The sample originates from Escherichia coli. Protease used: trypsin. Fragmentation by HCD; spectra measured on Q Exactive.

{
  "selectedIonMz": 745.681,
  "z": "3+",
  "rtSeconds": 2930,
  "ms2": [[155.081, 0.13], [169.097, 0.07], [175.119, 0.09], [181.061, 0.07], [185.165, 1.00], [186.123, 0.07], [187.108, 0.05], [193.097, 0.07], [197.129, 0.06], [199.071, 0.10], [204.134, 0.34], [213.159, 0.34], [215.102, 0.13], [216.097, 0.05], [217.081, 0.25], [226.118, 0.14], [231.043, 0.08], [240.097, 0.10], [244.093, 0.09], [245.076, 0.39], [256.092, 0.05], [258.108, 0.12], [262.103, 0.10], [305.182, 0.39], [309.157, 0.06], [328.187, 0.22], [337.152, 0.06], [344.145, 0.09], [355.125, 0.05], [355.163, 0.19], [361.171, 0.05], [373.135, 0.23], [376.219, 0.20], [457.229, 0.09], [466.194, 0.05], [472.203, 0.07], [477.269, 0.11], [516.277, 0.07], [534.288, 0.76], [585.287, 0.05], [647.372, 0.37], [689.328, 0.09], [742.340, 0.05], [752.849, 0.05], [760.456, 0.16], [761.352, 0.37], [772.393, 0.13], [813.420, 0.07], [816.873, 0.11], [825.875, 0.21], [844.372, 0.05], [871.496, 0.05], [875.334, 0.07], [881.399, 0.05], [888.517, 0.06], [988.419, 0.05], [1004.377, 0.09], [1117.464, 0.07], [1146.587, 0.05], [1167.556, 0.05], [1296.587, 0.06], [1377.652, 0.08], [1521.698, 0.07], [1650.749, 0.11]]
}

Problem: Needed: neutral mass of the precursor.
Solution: 2234.021 Da [(m/z − 1.00728) × 3].

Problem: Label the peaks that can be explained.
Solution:
* 185.165 = a2
* 534.288 = y6
* 305.182 = y3
* 245.076 = internal-DE
* 647.372 = y7
* 213.159 = b2
* 204.134 = y2
* 217.081 = internal-DE-CO
* 373.135 = internal-DEQ
* 328.187 = b3
* 825.875 = y14²⁺
* 376.219 = y4
* 355.163 = internal-EQP
* 760.456 = y8
* 226.118 = internal-QP
* 155.081 = internal-PG
* 215.102 = internal-VD
* 258.108 = internal-EQ
* 816.873 = y14-H2O²⁺
* 477.269 = y5
* 1650.749 = y14
* 240.097 = internal-EQ-H2O
* 344.145 = internal-VDE
* 457.229 = b4
* 186.123 = y2-H2O
* 516.277 = y6-H2O
* 472.203 = internal-VDEQ
* 888.517 = y9
* 337.152 = internal-EQP-H2O
* 1296.587 = y10
* 187.108 = y2-NH3
* 355.125 = internal-DEQ-H2O
* 585.287 = b5
* 881.399 = y15-NH3²⁺
* 871.496 = y9-NH3

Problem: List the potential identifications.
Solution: IVDEQPGAEC[+305.0682]QLIGTATGK 90%